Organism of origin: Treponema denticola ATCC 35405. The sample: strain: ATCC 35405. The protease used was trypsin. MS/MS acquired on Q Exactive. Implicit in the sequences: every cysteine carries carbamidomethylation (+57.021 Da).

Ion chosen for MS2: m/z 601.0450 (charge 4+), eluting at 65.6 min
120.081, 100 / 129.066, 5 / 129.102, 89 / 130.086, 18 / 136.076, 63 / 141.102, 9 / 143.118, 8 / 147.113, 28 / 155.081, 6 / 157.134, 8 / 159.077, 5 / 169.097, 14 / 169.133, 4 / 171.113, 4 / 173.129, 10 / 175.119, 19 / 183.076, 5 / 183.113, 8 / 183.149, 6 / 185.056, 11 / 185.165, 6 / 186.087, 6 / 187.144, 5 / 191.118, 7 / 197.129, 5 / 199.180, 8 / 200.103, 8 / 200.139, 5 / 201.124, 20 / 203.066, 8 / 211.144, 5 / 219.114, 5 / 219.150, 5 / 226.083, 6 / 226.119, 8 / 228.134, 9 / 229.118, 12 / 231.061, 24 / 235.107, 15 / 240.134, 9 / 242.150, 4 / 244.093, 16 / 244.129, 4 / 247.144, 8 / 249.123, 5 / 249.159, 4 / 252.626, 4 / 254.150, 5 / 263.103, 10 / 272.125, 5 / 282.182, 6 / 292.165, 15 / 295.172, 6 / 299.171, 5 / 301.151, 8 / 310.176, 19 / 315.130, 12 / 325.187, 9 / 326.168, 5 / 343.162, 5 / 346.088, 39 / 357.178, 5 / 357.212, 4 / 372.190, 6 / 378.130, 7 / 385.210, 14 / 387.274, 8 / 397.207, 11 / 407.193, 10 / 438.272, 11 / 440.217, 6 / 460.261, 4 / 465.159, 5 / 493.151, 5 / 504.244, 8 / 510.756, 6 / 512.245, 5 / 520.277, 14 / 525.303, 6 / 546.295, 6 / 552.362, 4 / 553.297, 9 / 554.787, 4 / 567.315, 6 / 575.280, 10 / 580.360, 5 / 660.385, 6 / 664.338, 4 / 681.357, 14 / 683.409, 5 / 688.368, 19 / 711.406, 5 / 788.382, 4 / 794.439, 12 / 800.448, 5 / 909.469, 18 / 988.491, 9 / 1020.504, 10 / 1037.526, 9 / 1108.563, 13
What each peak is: 147.11 y1 +K; 310.18 y2 +Y; 438.27 y3 +K; 567.32 y4 +E; 681.36 y5 +N; 794.44 y6 +I; 909.47 y7 +D; 1037.53 y8 +Q; 1108.56 y9 +A; 554.79 y9(2+); 292.17 b2 +YK; 407.19 b3 +D; 520.28 b4 +L; 688.37 b6 +PA; 129.10 y1-H2O; 130.09 y1-NH3; 1020.50 y8-NH3; 510.76 y8-NH3(2+); 282.18 int. LPA; 315.13 int. AQD; 343.16 int. DIN; 346.09 int. DDD; 357.18 int. QDI; 357.21 int. KDL; 372.19 int. NEK; 378.13 int. DDF; 397.21 int. DLPA; 120.08 immonium F; 136.08 immonium Y
Candidate peptides:
#1 YKDLPALDDDFAQDINEKYK	high
Chemical formula: C108H161N25O37 | Error: +1.0 ppm | Taxon: Treponema denticola | Stretches of unproven order: Y1-K2, P5-A6, L7-F11